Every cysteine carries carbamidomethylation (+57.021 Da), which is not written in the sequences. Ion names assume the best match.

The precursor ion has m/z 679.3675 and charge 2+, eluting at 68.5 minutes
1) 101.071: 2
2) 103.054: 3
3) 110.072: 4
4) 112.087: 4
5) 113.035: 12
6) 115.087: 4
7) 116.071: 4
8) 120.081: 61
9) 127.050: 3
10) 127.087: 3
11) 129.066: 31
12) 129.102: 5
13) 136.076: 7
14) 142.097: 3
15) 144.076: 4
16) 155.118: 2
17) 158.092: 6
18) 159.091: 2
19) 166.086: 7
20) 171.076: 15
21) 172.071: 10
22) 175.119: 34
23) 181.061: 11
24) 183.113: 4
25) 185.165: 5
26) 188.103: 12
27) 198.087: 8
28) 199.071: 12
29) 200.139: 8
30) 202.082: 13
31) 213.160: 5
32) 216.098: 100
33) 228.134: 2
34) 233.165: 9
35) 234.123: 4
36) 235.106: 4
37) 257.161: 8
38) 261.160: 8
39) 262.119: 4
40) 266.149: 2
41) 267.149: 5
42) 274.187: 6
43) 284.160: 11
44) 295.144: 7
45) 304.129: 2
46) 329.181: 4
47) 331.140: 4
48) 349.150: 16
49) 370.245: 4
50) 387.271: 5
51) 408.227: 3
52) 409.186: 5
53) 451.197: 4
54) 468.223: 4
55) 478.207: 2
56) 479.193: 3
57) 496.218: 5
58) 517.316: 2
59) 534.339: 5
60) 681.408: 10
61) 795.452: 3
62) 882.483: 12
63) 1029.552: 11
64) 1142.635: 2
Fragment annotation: [(112.087, "imm. R-NH3"), (120.081, "imm. F"), (158.092, "y1-NH3"), (175.119, "y1"), (185.165, "internal LV-CO"), (188.103, "a2"), (198.087, "b2-H2O"), (199.071, "b2-NH3"), (200.139, "internal NI-CO"), (202.082, "internal SN"), (213.160, "internal LV"), (216.098, "b2"), (228.134, "internal NI"), (233.165, "internal IF-CO"), (234.123, "internal NF-CO"), (235.106, "internal FS"), (257.161, "y2-NH3"), (261.160, "internal IF"), (262.119, "internal NF"), (267.149, "internal FF-CO"), (274.187, "y2"), (295.144, "internal FF"), (329.181, "b3"), (331.140, "internal FSN-H2O"), (349.150, "internal FSN"), (370.245, "y3-NH3"), (387.271, "y3"), (408.227, "internal FFL"), (409.186, "internal NFF"), (496.218, "internal FSNF"), (517.316, "y4-NH3"), (534.339, "y4"), (681.408, "y5"), (795.452, "y6"), (882.483, "y7"), (1029.552, "y8"), (1142.635, "y9")]
Peptide: TNIFSNFFLVR
Confidence in the match: very strong
Also possible: n/a
Modifications: none; Chemical formula: C65H96N16O16; Calculated mass: 1356.7190 Da; Explained intensity: 72%; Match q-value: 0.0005; Order not shown by the fragments: T1-N2

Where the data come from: The proteins had been digested by trypsin. The technique used to fragment the peptides was HCD.